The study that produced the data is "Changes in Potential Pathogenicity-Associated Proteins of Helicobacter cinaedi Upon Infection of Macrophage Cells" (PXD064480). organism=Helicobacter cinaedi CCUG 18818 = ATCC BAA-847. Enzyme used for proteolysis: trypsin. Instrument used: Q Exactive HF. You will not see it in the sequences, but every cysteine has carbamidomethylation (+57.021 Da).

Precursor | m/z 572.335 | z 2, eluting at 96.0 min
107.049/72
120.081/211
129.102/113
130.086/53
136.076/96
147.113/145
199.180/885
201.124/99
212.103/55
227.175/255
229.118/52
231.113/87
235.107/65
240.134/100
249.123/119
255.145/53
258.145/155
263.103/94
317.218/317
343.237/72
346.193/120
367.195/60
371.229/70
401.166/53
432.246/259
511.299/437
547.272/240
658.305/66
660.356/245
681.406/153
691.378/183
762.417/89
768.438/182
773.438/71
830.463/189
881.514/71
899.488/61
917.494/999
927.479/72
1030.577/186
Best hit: ILSGLIDDGLK
Certainty: 99%
Modifications: none
Calculated monoisotopic mass: 1142.6547 Da
Matched intensity: 67%
Bonds covered: 9 of 10
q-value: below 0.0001
Observed mass: 1142.655 Da
What each peak is: y1-H2O 129.102 | y1-NH3 130.086 | y1 147.113 | a2 199.180 | internal LS 201.124 | b2 227.175 | internal ID 229.118 | internal LSG-H2O 240.134 | internal LSG 258.145 | y3 317.218 | a4 343.237 | b4 371.229 | internal IDDG 401.166 | y4 432.246 | y5 547.272 | y6 660.356 | y7 773.438 | y8 830.463 | y9-H2O 899.488 | y9 917.494 | y10 1030.577